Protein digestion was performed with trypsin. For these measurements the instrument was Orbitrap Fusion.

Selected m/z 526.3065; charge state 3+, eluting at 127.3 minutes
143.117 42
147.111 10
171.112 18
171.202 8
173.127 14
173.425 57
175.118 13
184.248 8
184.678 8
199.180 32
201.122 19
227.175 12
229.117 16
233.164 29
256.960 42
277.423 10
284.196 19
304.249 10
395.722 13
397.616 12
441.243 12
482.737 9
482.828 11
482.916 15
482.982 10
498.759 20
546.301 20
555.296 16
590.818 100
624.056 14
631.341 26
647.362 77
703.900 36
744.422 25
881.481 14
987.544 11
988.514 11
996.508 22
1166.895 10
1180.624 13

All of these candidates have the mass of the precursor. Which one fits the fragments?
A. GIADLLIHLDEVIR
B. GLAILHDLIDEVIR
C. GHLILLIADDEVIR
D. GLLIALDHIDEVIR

GLLIALDHIDEVIR (D). The number of matched b and y ions is 7 for A, 6 for B, 2 for C and 14 for D.

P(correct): 0.99
Fragment annotation:
* 143.117 = a2
* 171.112 = b2
* 175.118 = y1
* 199.180 = internal-LL-CO
* 201.122 = internal-LD-CO
* 227.175 = internal-LL
* 229.117 = internal-LD
* 284.196 = b3
* 441.243 = y7 2+
* 498.759 = y8 2+
* 555.296 = y9 2+
* 590.818 = y10 2+
* 631.341 = y5
* 647.362 = y11 2+
* 703.900 = y12 2+
* 744.422 = y6
* 881.481 = y7
* 996.508 = y8
* 1180.624 = y10